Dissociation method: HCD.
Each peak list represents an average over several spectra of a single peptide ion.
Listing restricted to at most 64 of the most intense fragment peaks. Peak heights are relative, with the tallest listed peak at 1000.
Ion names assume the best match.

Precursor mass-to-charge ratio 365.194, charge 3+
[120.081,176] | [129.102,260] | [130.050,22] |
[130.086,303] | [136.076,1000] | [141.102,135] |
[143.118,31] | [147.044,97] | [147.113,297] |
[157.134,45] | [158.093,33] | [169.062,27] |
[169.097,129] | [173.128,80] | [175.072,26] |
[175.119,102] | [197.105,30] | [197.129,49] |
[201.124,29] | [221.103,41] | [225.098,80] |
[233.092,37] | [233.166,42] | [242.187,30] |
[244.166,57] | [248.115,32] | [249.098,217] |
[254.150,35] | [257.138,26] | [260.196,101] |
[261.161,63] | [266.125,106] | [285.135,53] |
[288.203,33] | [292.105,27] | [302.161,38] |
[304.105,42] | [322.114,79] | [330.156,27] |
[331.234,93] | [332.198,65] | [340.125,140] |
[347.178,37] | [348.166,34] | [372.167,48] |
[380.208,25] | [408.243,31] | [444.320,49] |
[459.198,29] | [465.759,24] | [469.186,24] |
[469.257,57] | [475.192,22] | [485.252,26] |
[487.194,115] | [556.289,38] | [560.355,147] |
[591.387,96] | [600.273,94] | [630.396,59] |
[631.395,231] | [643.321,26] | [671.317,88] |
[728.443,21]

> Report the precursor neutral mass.
In daltons, 1092.560, from (m/z − 1.00728) × 3.

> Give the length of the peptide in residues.
Residues: 9.

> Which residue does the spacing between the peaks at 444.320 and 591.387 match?
The residue matching the gap of 147.067 is phenylalanine (F), residue mass 147.068.

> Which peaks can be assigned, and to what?
147.113: y1+ +K, 260.196: y2+ +L, 331.234: y3+ +A, 444.320: y4+ +L, 591.387: y5+ +F, 728.443: y6+ +H, 408.243: y7++ +S, 465.759: y8++ +D, 129.102: y1-H2O+, 130.086: y1-NH3+, 242.187: y2-H2O+, 322.114: DSH-H2O internal, 332.198: FLA internal, 340.125: DSH internal, 372.167: SHF internal, 469.257: HFLA internal, 485.252: SHFL internal, 487.194: DSHF internal, 120.081: imm F, 136.076: imm Y

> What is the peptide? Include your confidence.
YDSHFLALK, probability 0.99

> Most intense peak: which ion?
m/z: 136.076 | Ion: imm Y | Description: the immonium ion of tyrosine

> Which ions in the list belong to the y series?
y1, y2, y3, y4, y5, y6, y7 and y8.